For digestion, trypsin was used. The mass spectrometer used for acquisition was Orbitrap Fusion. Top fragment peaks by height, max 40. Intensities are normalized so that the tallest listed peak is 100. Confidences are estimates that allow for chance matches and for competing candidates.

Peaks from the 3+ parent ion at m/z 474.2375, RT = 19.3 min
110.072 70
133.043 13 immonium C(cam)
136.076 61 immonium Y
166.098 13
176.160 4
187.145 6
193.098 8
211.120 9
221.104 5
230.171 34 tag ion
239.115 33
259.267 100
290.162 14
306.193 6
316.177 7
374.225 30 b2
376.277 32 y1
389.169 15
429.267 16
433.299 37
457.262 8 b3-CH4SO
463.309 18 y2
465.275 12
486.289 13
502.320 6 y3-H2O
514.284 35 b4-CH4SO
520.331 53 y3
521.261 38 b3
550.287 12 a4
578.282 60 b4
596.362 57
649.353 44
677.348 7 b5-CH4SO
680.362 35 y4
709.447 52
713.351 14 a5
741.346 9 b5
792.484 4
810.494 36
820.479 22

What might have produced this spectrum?
(+229.16)-SGM(+15.99)GYC(+57.02)GSK(+229.16)
Match confidence: 99%